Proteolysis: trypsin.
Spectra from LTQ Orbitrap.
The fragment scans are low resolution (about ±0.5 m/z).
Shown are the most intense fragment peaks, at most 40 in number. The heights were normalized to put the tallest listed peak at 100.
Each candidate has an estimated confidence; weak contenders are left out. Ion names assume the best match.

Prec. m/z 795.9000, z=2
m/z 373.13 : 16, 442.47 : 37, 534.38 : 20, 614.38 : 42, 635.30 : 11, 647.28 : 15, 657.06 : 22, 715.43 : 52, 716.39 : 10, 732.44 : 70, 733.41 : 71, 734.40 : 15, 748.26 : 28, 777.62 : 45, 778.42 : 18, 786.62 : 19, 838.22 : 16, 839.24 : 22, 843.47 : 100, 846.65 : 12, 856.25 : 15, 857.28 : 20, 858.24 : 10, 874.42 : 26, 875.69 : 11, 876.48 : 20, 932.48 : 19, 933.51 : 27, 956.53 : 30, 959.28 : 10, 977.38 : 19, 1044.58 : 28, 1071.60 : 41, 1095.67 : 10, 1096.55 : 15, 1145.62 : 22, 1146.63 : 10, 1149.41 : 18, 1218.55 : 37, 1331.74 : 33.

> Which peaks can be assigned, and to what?
843.47 is y9 | 715.43 is y7 | 614.38 is y6 | 1071.60 is y11 | 1218.55 is y12 | 442.47 is y4 | 1331.74 is y13 | 956.53 is y10 | 876.48 is b8 | 977.38 is b9 | 373.13 is b3 | 635.30 is b5 | 716.39 is y7 isotope

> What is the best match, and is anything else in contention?
1. MQLFDLGATGDGPLR 99%

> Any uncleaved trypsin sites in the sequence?
No site was missed.

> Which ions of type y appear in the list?
y4, y6, y7, y9, y10, y11, y12 and y13.

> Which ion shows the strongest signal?
You are looking at y9 at m/z 843.47, which corresponds to the last 9 residues (GATGDGPLR), charge 1+.

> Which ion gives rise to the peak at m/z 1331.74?
m/z: 1331.74 | Ion: y13 | Description: the last 13 residues (LFDLGATGDGPLR), charge 1+